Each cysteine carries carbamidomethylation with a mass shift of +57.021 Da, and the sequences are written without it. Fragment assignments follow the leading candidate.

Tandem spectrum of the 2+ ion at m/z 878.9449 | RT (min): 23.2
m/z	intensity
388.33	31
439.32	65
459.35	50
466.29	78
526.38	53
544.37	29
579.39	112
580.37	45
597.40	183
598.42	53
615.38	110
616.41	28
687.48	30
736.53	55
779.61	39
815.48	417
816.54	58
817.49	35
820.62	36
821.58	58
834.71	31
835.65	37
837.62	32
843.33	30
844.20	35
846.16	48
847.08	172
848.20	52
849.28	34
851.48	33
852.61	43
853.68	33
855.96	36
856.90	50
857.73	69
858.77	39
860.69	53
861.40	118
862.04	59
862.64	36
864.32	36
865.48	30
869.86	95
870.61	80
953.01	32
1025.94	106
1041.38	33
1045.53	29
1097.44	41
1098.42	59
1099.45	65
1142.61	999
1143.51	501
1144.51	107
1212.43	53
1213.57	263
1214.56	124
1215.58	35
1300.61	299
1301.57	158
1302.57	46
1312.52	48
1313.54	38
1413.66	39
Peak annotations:
- 388.33: y4
- 459.35: y5
- 687.48: y7
- 1045.53: y10
- 1142.61: y11
- 1213.57: y12
- 1300.61: y13
- 1413.66: y14
- 779.61: y16^2
- 544.37: b7
- 615.38: b8
- 439.32: b6-H2O
- 526.38: b7-H2O
- 597.40: b8-H2O
- 869.86: prec-H2O^2
- 598.42: b8-H2O iso1
- 616.41: b8 iso1
- 1143.51: y11 iso1
- 1214.56: y12 iso1
- 1301.57: y13 iso1
Candidate sequences:
* AGAGSLSAPTQEEVAAAAR [99%]
Formula: C72H121N23O28; Calculated monoisotopic mass: 1755.8751 Da; Error: +0.1 ppm; Share of listed intensity explained: 54%; Backbone bonds with an ion: 9 of 18; From protein: Sodium/glucose cotransporter 2 (SLC5A2, F6S4E1); Protein positions: 621-639; Organism: Equus caballus; Order not shown by the fragments: A1-A3, G4-S5, T10-E12, E13-V14, A16-R19

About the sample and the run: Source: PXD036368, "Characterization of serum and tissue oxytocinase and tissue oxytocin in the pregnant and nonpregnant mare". The sample is from Equus caballus. Tissue homogenized in RIPA buffer, SDS-PAGE, gel bands excised, in-gel trypsin digestion; nanoLC on PepMap C18 with a 60 min gradient, Orbitrap Fusion positive mode, DDA with CID ion-trap MS/MS. The digesting enzyme was trypsin. The experiment used Orbitrap Fusion as its mass spectrometer. Expect fragment mass errors of up to 0.5 m/z.